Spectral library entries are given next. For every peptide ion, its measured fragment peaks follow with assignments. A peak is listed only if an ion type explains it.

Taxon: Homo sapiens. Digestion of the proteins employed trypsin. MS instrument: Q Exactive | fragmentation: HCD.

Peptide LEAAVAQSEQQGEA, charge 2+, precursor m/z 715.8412
101.0710		32 "Q immonium"
102.0551		31 "E immonium"
201.0865		80 "y2-H2O"
215.1386		47 "a2"
219.0968		12 "y2"
242.1493		41 "int AAV"
243.1331		100 "b2"
258.1071		24 "y3-H2O"
272.1234		26 "int EAA"
276.1189		22 "y3"
297.1182		21 "int QGE-H2O"
314.1705		95 "b3"
315.1286		28 "int QGE"
345.1395		29 "int QSE"
357.2134		17 "a4"
371.1924		43 "int EAAV"
385.2074		86 "b4"
386.1648		25 "y4-H2O"
404.1741		22 "y4"
456.2814		22 "a5"
473.1972		31 "int QSEQ"
484.2756		50 "b5"
514.2236		14 "y5-H2O"
532.2339		12 "y5"
555.3127		24 "b6"
683.3742		22 "b7"
858.3523		20 "y8-H2O"
Confidence: 0.99